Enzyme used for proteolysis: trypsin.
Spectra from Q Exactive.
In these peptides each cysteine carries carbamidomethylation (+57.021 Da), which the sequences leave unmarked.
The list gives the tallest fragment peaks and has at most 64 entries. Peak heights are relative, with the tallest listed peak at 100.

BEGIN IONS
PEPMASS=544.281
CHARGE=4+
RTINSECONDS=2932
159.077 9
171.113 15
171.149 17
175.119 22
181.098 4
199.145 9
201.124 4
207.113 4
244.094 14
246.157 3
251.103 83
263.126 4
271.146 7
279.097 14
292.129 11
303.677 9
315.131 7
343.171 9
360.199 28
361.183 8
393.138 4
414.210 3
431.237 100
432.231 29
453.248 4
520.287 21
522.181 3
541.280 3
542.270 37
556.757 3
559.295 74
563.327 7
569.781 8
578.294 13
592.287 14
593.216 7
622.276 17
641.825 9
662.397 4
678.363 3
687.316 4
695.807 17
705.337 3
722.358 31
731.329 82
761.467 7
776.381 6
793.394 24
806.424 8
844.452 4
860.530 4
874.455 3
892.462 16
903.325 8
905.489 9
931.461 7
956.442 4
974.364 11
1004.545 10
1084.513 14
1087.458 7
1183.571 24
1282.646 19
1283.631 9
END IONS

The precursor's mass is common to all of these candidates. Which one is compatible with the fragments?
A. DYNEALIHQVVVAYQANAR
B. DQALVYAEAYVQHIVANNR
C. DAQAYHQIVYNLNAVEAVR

Final answer: A, DYNEALIHQVVVAYQANAR. The counts of b and y ions that match are 19 for A, 3 for B and 2 for C.

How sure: 0.99
Ions assigned: 175.119: y_1 | 246.157: y_2 | 360.199: y_3 | 431.237: y_4 | 559.295: y_5 | 722.358: y_6 | 793.394: y_7 | 892.462: y_8 | 678.363: y_12++ | 279.097: b_2 | 393.138: b_3 | 522.181: b_4 | 593.216: b_5 | 956.442: b_8 | 1084.513: b_9 | 1183.571: b_10 | 592.287: b_10++ | 1282.646: b_11 | 641.825: b_11++ | 343.171: y_3-NH3 | 414.210: y_4-NH3 | 542.270: y_5-NH3 | 705.337: y_6-NH3 | 251.103: a_2 | 171.113: internal VA | 171.149: internal VV-CO | 199.145: internal VV | 244.094: internal NE | 292.129: internal YQ | 315.131: internal NEA